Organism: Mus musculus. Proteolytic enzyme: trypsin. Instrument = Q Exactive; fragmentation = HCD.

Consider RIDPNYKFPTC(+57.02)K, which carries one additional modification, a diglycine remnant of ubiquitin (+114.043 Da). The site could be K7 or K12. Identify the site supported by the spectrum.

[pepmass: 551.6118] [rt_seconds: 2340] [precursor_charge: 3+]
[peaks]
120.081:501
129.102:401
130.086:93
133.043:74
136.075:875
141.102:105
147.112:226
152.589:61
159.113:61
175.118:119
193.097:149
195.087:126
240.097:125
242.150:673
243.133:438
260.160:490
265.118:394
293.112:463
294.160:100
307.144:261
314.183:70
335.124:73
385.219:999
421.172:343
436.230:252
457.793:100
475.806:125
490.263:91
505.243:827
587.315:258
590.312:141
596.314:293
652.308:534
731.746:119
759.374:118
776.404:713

The answer is K7, corresponding to RIDPNYK(+114.04)FPTC(+57.02)K. y2 at 307.144, y4 at 505.243 and y5 at 652.308 can be explained by K7 but not by K12.

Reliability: very high
Annotated peaks:
immonium F: 120.081
y1-H2O: 129.102
y1-NH3: 130.086
immonium C(cam): 133.043
immonium Y: 136.075
y1: 147.112
y2: 307.144
b3: 385.219
y4: 505.243
b5: 596.314
y5: 652.308
b6: 759.374